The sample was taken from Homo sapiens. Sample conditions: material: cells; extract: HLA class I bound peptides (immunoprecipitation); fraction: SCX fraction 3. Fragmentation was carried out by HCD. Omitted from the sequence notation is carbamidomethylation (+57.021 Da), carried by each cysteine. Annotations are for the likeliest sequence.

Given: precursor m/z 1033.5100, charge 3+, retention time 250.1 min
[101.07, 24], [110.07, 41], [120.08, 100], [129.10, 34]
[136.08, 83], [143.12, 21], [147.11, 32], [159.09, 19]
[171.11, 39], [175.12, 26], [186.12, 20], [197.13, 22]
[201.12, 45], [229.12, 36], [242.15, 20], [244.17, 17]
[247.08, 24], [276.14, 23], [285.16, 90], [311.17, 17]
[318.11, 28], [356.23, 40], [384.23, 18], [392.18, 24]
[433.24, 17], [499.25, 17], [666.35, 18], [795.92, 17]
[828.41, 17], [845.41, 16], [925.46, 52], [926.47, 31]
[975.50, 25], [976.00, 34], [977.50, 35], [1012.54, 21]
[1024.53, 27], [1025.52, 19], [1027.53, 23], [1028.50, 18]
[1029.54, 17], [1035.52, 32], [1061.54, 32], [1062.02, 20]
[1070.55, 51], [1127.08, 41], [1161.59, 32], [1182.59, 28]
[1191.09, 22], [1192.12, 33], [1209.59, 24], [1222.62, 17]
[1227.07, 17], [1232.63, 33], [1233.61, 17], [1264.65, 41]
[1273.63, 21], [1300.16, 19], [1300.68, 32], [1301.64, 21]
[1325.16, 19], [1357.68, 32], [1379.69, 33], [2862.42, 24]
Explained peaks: y1 +R (175.12), y8 (925.46), y9 +V (1024.53), y10 +H (1161.59), y11 +A (1232.63), y12 +F (1379.69), y14^2 +YI (828.41), y17^2 +GLQ (977.50), y19^2 +AD (1070.55), y20^2 +L (1127.08), y21^2 +Q (1191.09), y22^2 +F (1264.65), y23^2 +A (1300.16), y24^2 +D (1357.68), b2 +LG (171.11), b3 +N (285.16), b4 +V (384.23), b5 +D (499.25), b8 +AFQ (845.41), b10 +LA (1029.54), y19-H2O^2 (1061.54), y19-NH3^2 (1062.02), y21-NH3^2 (1182.59), b19-H2O^2 (1028.50), a2 (143.12), a4 (356.23), precursor-NH3^3 (1027.53), QL internal (242.15), FQ internal (276.14), Imm-Q (101.07), Imm-H (110.07), Imm-F (120.08), Imm-Y (136.08)
ID: LGNVDAFQLADGLQYIFAHVGQLTGMYR via the M+1 peak [strong, 90%]
Elemental formula: C141H213N37O40S | Backbone bonds with an ion: 17 of 27 | Residues the ladder does not order: L1-G2, G12-Q14, Y15-I16, G21-Y27